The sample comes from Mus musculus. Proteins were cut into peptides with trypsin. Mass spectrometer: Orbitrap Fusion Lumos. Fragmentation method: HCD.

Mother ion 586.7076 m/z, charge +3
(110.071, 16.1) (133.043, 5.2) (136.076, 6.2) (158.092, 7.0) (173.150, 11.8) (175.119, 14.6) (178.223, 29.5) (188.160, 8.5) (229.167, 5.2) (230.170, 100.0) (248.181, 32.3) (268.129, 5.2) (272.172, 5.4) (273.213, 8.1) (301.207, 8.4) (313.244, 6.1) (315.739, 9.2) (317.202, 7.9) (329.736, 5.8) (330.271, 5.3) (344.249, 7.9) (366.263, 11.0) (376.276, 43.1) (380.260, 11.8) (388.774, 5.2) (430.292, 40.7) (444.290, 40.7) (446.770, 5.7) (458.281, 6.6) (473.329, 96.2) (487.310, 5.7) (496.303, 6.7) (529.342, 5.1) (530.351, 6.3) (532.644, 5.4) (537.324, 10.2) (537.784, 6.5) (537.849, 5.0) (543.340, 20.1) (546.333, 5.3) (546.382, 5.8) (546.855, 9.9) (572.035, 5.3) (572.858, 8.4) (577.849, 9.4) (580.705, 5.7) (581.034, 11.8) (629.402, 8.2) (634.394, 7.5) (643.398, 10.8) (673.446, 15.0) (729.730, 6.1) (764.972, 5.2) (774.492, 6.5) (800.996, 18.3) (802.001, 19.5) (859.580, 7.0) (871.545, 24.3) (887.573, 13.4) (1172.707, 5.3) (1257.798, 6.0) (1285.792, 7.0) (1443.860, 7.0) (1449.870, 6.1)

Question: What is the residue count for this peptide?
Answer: 10 residues.

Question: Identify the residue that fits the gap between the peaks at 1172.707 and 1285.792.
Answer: Observed difference: 113.085. Matching residue: leucine or isoleucine (L/I). Residue mass: 113.084.

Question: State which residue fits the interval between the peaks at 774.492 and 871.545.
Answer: Subtraction gives 97.053, which matches the residue mass of proline (P) (97.053).

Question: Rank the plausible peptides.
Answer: [+229.1629]-AK[+229.1629]TQPTSLPK[+229.1629]
Reliability: 99%
Also possible: none found

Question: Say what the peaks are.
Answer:
  230.17 cleaved tag
  273.21 a1+
  301.21 b1+
  329.74 b2++
  376.28 y1+
  380.26 b3++
  444.29 b4++
  473.33 y2+
  543.34 b6++
  577.85 b7-H2O++
  580.71 parent-H2O+++
  581.03 parent-NH3+++
  634.39 b8-H2O++
  643.40 b8++
  673.45 y4+
  774.49 y5+
  859.58 a4+
  871.55 y6+
  887.57 b4+
  1172.71 b7+
  1257.80 a8+
  1285.79 b8+

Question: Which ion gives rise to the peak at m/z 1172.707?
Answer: The signal at m/z 1172.707 is annotated b7+: the first 7 residues (AKTQPTS), charge 1+.

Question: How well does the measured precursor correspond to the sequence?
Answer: m/z (calc) = 586.7079; error = -0.6 ppm.

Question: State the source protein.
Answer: Microtubule-associated protein 4 (Map4, P27546), residues 688 to 697.